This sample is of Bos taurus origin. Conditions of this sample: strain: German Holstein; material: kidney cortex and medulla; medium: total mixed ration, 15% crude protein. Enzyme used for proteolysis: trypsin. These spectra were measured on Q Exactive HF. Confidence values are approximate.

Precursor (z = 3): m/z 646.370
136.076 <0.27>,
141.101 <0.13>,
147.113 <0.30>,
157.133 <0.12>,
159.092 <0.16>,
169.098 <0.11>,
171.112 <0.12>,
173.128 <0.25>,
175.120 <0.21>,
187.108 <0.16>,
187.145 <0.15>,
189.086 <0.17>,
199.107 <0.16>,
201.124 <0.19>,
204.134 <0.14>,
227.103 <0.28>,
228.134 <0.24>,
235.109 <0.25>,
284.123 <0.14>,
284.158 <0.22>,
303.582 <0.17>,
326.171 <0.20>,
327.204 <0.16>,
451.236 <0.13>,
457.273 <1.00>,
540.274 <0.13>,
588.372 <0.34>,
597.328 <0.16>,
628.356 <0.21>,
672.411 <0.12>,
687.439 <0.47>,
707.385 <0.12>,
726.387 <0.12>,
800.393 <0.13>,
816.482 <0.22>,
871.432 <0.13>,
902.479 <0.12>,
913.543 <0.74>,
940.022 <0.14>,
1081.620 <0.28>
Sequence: STIVNLLDPAPEVSALIGK
Assignment confidence: high
Alternatives: none found
Molecular formula: C87H149N21O28; Matched intensity: 67%; Backbone bonds with an ion: 9 of 18; Residues the ladder does not order: S1-T2, I3-L6, L7-D8, P9-A10, S14-I17
Peak annotations:
* 147.11 = y1
* 204.13 = y2
* 588.37 = y6
* 687.44 = y7
* 816.48 = y8
* 913.54 = y9
* 457.27 = y9^2+
* 1081.62 = y11
* 189.09 = b2
* 628.36 = b6
* 187.11 = y2-17
* 284.16 = b3-18
* 141.10 = int(PA-28)
* 169.10 = int(PA)
* 171.11 = int(IG)
* 199.11 = int(PE-28)
* 227.10 = int(PE)
* 228.13 = int(NL)
* 284.12 = int(DPA)
* 326.17 = int(LDP)
* 327.20 = int(IVN)
* 597.33 = int(PEVSAL)